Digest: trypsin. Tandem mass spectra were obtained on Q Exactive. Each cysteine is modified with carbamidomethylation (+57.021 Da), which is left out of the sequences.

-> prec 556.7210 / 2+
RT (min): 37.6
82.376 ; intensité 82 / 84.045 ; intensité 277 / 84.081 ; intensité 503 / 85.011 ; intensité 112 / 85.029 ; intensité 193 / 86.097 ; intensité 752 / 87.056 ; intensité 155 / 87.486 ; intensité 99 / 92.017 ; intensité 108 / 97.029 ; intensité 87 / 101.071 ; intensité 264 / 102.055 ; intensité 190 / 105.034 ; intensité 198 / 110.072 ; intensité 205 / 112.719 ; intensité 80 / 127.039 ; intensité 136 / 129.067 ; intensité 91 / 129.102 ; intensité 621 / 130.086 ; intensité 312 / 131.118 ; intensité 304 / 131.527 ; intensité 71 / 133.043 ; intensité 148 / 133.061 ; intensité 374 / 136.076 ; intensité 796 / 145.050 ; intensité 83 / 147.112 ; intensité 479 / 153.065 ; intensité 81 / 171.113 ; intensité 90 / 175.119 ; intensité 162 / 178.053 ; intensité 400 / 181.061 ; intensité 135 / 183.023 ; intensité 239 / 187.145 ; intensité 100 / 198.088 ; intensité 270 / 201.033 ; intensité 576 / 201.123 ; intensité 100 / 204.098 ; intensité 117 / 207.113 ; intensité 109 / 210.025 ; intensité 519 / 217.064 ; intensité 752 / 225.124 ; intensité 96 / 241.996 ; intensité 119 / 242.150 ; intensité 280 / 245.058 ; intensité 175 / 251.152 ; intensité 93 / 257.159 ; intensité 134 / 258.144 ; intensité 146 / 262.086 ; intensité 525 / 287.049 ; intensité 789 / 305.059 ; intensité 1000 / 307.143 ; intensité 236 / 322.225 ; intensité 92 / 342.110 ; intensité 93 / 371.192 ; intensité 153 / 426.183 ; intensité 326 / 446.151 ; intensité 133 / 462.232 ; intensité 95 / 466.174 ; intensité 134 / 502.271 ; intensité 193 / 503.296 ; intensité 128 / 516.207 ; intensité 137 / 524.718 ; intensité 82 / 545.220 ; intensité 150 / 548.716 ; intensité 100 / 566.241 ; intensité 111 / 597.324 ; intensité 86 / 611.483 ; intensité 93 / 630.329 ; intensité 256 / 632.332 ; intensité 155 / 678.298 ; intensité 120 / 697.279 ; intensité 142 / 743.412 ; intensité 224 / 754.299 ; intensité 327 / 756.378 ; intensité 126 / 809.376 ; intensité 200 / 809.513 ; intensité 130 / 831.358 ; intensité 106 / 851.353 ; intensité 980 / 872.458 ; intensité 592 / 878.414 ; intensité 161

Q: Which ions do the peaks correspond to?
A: y7 (851.353), y1-H2O (129.102), b2 (262.086), imm(K-NH3) (84.081), y1 (147.112), y6 (754.299), y7++ (426.183), y1-NH3 (130.086), b2-CH4SO (198.088), y2 (307.143), b2-NH3 (245.058), imm(N) (87.056), imm(C(cam)) (133.043), y5 (697.279), y4 (566.241), b3-NH3 (342.110), parent-CH4SO++ (524.718)

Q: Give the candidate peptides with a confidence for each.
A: M[Oxidation]NPGMCVCK
Confidence: 99%
Likely also present: LQEIQAQQR/2 at m/z 557.30, with y1 (175.119), b2 (242.150), b3 (371.192), y4 (502.271), y5 (630.329), y6 (743.412), y7 (872.458)